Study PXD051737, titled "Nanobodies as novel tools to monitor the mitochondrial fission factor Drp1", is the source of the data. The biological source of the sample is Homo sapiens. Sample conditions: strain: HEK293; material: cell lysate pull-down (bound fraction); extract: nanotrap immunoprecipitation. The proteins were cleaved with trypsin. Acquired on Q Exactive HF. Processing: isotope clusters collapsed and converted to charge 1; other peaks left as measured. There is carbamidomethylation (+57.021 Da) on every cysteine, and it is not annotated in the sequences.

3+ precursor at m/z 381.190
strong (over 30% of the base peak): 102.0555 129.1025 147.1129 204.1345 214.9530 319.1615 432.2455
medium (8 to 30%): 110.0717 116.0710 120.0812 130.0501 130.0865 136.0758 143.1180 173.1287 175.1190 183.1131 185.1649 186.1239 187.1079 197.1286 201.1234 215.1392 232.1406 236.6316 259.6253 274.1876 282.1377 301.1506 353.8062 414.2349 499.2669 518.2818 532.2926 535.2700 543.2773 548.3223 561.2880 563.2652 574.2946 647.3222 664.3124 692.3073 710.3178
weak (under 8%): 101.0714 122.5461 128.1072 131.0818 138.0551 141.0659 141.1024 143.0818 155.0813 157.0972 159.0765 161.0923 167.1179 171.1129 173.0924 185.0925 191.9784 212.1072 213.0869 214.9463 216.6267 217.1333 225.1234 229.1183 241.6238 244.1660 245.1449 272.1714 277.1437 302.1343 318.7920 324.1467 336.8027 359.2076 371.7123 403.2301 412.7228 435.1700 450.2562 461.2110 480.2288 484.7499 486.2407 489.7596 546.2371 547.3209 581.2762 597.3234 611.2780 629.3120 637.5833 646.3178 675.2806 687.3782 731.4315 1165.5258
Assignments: y1+ (147.1129), y2+ (204.1345), y3+ (319.1615), y4+ (432.2455), y4++ (216.6267), y5+ (561.2880), b3++ (212.1072), b4+ (480.2288), b5+ (581.2762), b6+ (710.3178), y1-H2O+ (129.1025), y1-NH3+ (130.0865), y2-H2O+ (186.1239), y2-NH3+ (187.1079), y3-H2O+ (301.1506), y3-NH3+ (302.1343), y4-H2O+ (414.2349), y5-H2O+ (543.2773), b3-CH4SO+ (359.2076), b5-H2O+ (563.2652), b5-H2O++ (282.1377), b6-CH4SO+ (646.3178), b6-H2O+ (692.3073), immonium E (102.0555), immonium F (120.0812)
Best candidate: KFM(+15.99)GTELN(+0.98)GK
Confidence: very high
Also possible: none close
Chemical formula: C49H80N12O17S
Theoretical neutral mass: 1140.5485 Da
Matched intensity: 51%
Taxon: Homo sapiens